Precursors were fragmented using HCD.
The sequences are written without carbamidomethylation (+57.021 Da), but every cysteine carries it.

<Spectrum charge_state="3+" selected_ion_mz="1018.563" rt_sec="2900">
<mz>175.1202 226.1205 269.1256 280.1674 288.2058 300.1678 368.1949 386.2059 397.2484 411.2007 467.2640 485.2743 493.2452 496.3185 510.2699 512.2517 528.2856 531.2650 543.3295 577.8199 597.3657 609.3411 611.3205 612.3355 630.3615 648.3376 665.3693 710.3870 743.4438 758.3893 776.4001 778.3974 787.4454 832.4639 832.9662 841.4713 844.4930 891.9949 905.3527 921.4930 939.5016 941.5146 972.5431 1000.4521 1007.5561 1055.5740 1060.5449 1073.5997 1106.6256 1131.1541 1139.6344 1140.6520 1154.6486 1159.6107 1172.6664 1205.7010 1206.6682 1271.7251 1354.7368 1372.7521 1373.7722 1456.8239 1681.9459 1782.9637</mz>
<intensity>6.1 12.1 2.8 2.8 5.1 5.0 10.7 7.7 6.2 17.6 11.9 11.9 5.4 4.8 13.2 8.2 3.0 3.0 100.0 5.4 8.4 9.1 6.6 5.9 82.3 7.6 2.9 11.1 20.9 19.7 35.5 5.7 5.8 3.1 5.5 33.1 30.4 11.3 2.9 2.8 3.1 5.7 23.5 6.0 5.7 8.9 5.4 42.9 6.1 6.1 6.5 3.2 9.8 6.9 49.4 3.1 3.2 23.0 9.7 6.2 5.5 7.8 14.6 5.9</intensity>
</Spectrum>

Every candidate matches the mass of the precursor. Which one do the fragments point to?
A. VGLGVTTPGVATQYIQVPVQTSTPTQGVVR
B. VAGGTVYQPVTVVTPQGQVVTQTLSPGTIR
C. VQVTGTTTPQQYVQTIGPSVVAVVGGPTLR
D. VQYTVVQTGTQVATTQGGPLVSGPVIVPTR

Best fit: B

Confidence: high
Peak identities:
  543.3295 y5
  630.3615 y6
  1172.6664 y11
  1073.5997 y10
  776.4001 b8
  841.4713 y16²⁺
  844.4930 y8
  972.5431 y9
  1271.7251 y12
  743.4438 y7
  758.3893 b8-H2O
  411.2007 internal-PQGQ
  1681.9459 y16
  510.2699 internal-PQGQV
  226.1205 internal-QP
  485.2743 b6
  467.2640 b6-H2O
  891.9949 y17²⁺
  368.1949 b5-H2O
  1154.6486 y11-H2O
  1354.7368 b14-H2O
  609.3411 internal-PQGQVV
  1055.5740 b11-H2O
  597.3657 internal-PVTVVT
  1456.8239 y14
  386.2059 b5
  648.3376 b7
  1139.6344 y22²⁺
  1372.7521 b14
  397.2484 internal-PVTV
  175.1202 y1
  1782.9637 b18
  941.5146 y18²⁺
  832.9662 y16-NH3²⁺
  288.2058 y2
  496.3185 internal-PVTVV
  832.4639 y16-H2O²⁺